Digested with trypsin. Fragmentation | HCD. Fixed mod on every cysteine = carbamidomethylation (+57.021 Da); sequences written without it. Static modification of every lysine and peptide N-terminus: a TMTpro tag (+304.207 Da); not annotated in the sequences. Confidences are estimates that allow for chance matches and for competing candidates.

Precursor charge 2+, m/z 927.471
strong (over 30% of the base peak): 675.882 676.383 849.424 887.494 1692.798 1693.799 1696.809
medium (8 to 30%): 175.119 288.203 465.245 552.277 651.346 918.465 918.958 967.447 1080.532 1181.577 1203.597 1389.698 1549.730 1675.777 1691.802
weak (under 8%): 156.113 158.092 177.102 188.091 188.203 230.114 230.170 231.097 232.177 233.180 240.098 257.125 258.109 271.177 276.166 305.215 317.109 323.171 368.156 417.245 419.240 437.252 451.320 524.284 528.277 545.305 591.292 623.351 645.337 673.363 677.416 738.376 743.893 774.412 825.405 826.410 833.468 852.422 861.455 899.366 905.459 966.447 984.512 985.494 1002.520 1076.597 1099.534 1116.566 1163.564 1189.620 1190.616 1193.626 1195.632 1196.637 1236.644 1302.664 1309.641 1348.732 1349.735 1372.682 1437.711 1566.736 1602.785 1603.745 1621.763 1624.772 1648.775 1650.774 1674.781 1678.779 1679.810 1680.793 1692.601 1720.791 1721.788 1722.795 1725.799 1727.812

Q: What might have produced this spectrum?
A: CSVSNDLTQQEIR
Reliability: 99%
Next best: none

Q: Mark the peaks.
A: y1-NH3 (158.092) | y1 (175.119) | y2-NH3 (271.177) | y2 (288.203) | tag ion (305.215) | internal SND (317.109) | y3 (417.245) | a1 (437.252) | b1 (465.245) | a2 (524.284) | y4-NH3 (528.277) | y4 (545.305) | b2 (552.277) | a3 (623.351) | b3 (651.346) | y5 (673.363) | b4 (738.376) | y6 (774.412) | b5 (852.422) | y7 (887.494) | precursor-H2O²⁺ (918.465) | precursor-NH3²⁺ (918.958) | b6 (967.447) | y8-H2O (984.512) | y8-NH3 (985.494) | y8 (1002.520) | b7 (1080.532) | y9-NH3 (1099.534) | y9 (1116.566) | b8-H2O (1163.564) | b8 (1181.577) | y10 (1203.597) | y11 (1302.664) | b9 (1309.641) | y12-NH3 (1372.682) | y12 (1389.698) | b11 (1566.736) | b12 (1679.810)

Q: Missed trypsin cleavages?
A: None.

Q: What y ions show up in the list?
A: y1, y2, y3, y4, y5, y6, y7, y8, y9, y10, y11 and y12.